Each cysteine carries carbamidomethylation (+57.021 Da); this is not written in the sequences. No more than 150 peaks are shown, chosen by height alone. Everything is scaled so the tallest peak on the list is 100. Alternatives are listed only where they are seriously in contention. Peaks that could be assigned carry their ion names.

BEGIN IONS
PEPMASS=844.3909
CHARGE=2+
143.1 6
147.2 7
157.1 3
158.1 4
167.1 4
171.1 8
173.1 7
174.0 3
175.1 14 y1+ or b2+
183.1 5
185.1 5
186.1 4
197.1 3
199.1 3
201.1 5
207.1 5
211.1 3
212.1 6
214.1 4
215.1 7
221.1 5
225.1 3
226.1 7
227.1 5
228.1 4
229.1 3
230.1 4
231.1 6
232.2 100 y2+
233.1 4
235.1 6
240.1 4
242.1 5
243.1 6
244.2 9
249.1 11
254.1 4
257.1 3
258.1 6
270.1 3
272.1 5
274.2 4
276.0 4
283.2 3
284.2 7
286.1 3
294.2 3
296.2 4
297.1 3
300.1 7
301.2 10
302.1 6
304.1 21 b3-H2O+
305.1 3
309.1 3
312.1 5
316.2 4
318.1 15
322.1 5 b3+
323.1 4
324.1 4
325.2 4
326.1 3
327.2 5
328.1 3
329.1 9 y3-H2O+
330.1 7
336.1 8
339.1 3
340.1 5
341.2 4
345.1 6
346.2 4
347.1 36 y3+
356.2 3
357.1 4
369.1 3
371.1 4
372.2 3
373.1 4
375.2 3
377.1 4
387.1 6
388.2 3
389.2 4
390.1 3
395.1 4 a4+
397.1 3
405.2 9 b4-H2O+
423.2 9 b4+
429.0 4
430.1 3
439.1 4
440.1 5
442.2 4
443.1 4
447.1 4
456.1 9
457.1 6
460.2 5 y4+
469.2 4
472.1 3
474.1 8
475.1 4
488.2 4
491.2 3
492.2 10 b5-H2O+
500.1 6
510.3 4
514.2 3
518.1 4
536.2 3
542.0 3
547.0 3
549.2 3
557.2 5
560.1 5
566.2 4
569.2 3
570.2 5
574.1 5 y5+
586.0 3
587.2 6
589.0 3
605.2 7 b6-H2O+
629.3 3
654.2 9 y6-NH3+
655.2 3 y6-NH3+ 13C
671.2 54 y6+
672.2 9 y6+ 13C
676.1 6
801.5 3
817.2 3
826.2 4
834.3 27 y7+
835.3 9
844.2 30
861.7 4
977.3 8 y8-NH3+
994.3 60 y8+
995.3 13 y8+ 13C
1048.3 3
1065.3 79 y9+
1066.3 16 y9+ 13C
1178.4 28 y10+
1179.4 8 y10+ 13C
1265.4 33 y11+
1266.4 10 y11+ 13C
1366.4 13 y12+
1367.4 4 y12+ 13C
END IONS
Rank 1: SSFTSLACYPNIN[Deamidated]GR
Estimated confidence: confident
Mods: deamidation on N13
Molecular formula: C72H110N20O25S
Precursor error: +0.0 ppm
Share of listed intensity explained: 51%
Bond coverage: 11 of 14
Observed mass: 1686.767 Da

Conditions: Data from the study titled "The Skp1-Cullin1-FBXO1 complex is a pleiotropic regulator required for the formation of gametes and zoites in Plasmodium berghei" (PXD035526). The biological material was derived from Plasmodium berghei anka. Fragment masses are of low resolution, good to about 0.5 m/z.